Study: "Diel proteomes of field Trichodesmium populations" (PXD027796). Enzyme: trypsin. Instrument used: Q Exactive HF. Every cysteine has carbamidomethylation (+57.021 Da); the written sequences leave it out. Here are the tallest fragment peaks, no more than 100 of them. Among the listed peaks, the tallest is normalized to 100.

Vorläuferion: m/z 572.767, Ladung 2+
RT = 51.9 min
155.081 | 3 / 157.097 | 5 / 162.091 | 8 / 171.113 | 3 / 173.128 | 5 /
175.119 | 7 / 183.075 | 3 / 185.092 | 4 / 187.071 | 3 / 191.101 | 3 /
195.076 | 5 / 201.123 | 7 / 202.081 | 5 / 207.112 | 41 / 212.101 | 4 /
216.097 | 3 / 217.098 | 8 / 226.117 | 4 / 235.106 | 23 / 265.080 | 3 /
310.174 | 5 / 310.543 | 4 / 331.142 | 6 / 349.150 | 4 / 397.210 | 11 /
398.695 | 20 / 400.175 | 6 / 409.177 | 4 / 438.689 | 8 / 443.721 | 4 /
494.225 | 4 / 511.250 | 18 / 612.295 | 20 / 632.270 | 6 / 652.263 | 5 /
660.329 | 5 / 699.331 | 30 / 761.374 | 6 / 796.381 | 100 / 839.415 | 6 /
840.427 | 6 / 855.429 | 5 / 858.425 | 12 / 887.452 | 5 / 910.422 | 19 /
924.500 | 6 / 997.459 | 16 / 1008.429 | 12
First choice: FSNPSTNSYK
Match probability: 0.99
Modifications: none; Theoretical neutral mass: 1143.5197 Da; Bonds covered: 8 of 9; Neutral mass: 1143.519 Da; Specificity: one end was not made by the enzyme; Residues whose order the peaks leave open: Y9-K10
Explained peaks: 310.174 y2; 397.210 y3; 511.250 y4; 612.295 y5; 699.331 y6; 796.381 y7; 398.695 y7 2+; 910.422 y8; 997.459 y9; 235.106 b2; 349.150 b3; 494.225 y4-NH3; 217.098 b2-H2O; 331.142 b3-H2O; 207.112 a2; 157.097 internal-PS-CO; 185.092 internal-PS; 202.081 internal-SN; 212.101 internal-NP; 216.097 internal-TN